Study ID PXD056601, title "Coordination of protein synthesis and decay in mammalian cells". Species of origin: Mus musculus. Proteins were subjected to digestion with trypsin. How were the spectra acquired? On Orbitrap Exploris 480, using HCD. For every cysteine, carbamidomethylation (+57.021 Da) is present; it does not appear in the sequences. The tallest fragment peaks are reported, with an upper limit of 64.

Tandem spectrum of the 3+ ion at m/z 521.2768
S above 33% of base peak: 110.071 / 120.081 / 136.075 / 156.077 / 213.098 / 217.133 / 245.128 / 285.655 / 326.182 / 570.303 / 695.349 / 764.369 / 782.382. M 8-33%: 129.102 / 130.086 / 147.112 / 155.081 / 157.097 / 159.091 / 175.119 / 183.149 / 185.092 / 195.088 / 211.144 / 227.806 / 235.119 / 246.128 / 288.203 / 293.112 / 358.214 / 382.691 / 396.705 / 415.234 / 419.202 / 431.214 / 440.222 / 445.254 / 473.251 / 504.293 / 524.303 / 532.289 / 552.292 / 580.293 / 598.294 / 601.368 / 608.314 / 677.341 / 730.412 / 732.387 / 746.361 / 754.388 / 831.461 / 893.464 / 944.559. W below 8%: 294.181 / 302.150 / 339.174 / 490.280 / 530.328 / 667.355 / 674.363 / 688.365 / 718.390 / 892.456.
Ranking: {"SPPHIYSPIPFLGH": "firm"}
Modified residues: none; Elemental formula: C76H108N18O18; Error: -0.2 ppm; Intensity explained: 77%; Cleavages seen: 11 of 13; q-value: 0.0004; From protein: Lanosterol 14-alpha demethylase (Cyp51a1, Q8K0C4); Location: 60-73; Order not shown by the fragments: S1-P2, P3-H4
Peak identities:
m/z 156.077: y1
m/z 213.098: y2
m/z 326.182: y3
m/z 473.251: y4
m/z 570.303: y5
m/z 285.655: y5++
m/z 185.092: b2
m/z 419.202: b4
m/z 532.289: b5
m/z 695.349: b6
m/z 782.382: b7
m/z 440.222: b8++
m/z 195.088: y2-H2O
m/z 677.341: b6-H2O
m/z 339.174: b6-H2O++
m/z 764.369: b7-H2O
m/z 382.691: b7-H2O++
m/z 431.214: b8-H2O++
m/z 157.097: a2
m/z 504.293: a5
m/z 667.355: a6
m/z 754.388: a7
m/z 183.149: int(PI-CO)
m/z 211.144: int(PI)
m/z 217.133: int(PF-CO)
m/z 235.119: int(PH)
m/z 245.128: int(PF)
m/z 358.214: int(IPF)
m/z 415.234: int(PFLG)
m/z 445.254: int(PPHI)
m/z 598.294: int(PHIYS)
m/z 608.314: int(PPHIY)
m/z 110.071: immonium H
m/z 120.081: immonium F
m/z 136.075: immonium Y